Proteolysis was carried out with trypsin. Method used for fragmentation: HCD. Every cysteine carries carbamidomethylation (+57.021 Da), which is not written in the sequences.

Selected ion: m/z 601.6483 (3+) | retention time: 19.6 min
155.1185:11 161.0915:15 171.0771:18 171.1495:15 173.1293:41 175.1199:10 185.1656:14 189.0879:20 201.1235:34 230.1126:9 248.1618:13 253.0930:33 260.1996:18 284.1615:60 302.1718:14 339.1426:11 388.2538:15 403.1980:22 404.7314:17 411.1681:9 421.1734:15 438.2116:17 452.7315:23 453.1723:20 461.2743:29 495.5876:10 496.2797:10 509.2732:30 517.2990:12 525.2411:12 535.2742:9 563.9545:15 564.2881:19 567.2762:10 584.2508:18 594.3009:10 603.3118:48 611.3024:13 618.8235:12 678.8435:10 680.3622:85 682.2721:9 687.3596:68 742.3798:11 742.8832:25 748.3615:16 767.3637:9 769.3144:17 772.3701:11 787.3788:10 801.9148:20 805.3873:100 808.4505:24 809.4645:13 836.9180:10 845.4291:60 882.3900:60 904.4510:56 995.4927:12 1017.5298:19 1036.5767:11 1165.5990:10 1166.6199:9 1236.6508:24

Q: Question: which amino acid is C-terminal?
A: Lysine, symbol K.

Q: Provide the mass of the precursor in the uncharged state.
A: Take the m/z, subtract 1.00728, multiply what remains by 3, and you get 1801.923 Da.

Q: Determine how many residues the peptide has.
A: The peptide has 15 residues.

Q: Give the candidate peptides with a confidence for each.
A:
* ISTQHAEDIKYEQLK | almost certain, 99%

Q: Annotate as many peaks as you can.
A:
m/z 680.3622: y(5)+
m/z 687.3596: y(11)++
m/z 284.1615: b(3)-H2O+
m/z 882.3900: b(8)+
m/z 845.4291: y(14)++
m/z 173.1293: a(2)+
m/z 201.1235: b(2)+
m/z 461.2743: y(7)++
m/z 742.8832: y(12)-NH3++
m/z 808.4505: y(6)+
m/z 1236.6508: y(10)+
m/z 801.9148: y(13)++
m/z 453.1723: internal HAED
m/z 189.0879: internal ST
m/z 564.2881: y(14)+++ isotope
m/z 171.0771: internal ST-H2O
m/z 260.1996: y(2)+
m/z 438.2116: internal TQHA
m/z 404.7314: y(6)++
m/z 161.0915: internal ST-CO
m/z 421.1734: internal YEQ
m/z 563.9545: y(14)+++
m/z 388.2538: y(3)+
m/z 302.1718: b(3)+
m/z 517.2990: y(4)+
m/z 618.8235: y(10)++
m/z 995.4927: b(9)+
m/z 742.3798: y(12)-H2O++
m/z 1036.5767: y(8)+
m/z 772.3701: b(13)++
m/z 678.8435: y(11)-NH3++
m/z 1165.5990: y(9)+
m/z 836.9180: y(14)-NH3++
m/z 767.3637: b(7)+
m/z 230.1126: internal TQ